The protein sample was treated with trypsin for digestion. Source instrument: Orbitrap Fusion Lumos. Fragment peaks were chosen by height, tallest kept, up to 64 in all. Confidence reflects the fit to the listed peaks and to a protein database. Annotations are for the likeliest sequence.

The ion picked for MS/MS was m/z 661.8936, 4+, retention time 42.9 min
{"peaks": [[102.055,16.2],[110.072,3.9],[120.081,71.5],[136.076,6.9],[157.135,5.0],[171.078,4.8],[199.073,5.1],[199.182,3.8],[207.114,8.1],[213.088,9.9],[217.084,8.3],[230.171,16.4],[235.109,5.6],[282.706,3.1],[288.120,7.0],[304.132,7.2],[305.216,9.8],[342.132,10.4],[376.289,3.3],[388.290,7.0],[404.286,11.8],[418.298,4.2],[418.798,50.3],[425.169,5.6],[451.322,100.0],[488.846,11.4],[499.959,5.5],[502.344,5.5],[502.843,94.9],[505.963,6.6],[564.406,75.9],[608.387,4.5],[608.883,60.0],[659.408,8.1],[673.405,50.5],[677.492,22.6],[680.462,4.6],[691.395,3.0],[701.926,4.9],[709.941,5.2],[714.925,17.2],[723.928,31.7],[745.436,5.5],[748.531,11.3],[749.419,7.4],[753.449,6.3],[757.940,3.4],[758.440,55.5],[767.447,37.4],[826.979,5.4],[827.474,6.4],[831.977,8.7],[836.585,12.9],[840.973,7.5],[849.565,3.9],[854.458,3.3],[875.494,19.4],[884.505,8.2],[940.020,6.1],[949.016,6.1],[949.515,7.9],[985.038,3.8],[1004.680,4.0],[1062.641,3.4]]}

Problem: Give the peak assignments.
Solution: y1 at 451.322 | y2 at 564.406 | y2++ at 282.706 | y3 at 677.492 | y4 at 748.531 | b1 at 404.286 | b2 at 836.585 | b2++ at 418.798 | b4 at 1004.680 | b4++ at 502.843 | b6++ at 608.883 | b7++ at 673.405 | b8++ at 723.928 | b9++ at 767.447 | b10++ at 840.973 | b12++ at 949.016 | b8-H2O++ at 714.925 | b9-H2O++ at 758.440 | b10-H2O++ at 831.977 | b11-H2O++ at 875.494 | b12-H2O++ at 940.020 | a1 at 376.289 | internal-SE-H2O at 199.073 | internal-SF-CO at 207.114 | internal-PD at 213.088 | internal-SE at 217.084 | internal-SF at 235.109 | internal-SEA at 288.120 | internal-PDE at 342.132 | immonium E at 102.055 | immonium F at 120.081 | tag ion at 305.216 | b12++ isotope at 949.515

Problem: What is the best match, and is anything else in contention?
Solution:
  [+304.2071]-VK[+304.2071]PAPDETSFSEALLK[+304.2071] - 0.99

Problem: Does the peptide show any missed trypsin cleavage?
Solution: Zero.

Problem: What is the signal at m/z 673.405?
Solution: The ion observed at m/z 673.405 is b7++. It represents the first 7 residues (VKPAPDE), charge 2+.

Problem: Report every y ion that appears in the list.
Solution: y1, y2, y3 and y4.

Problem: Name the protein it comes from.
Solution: Interleukin enhancer-binding factor 2 (Ilf2, Q9CXY6), residues 44 to 59.